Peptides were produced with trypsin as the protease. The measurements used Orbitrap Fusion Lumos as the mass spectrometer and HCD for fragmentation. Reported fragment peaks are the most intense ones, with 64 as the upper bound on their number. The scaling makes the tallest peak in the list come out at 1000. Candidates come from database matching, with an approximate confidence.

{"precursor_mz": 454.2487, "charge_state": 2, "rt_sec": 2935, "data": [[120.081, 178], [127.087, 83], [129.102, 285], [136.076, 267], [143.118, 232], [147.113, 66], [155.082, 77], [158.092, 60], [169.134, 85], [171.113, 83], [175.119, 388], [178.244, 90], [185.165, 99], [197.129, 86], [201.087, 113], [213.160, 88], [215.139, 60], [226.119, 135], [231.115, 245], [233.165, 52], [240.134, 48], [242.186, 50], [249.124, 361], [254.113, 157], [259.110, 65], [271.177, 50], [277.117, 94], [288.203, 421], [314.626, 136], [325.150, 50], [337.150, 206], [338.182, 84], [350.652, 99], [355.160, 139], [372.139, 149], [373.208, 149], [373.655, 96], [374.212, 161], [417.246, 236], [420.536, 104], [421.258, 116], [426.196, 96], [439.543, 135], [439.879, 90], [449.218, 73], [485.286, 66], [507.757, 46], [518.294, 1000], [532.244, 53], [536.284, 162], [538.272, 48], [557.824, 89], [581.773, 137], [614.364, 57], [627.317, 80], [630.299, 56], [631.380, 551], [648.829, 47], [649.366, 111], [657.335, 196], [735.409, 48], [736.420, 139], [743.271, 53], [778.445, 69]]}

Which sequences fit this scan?
EFITEIR
Probability: 0.90
Not ruled out: EFLTEIR (0.05)

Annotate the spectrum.
518.29 is y4 | 631.38 is y5 | 288.20 is y2 | 175.12 is y1 | 249.12 is a2 | 417.25 is y3 | 120.08 is immonium F | 277.12 is b2 | 778.45 is y6 | 259.11 is b2-H2O | 158.09 is y1-NH3 | 271.18 is y2-NH3

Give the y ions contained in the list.
y1, y2, y3, y4, y5 and y6.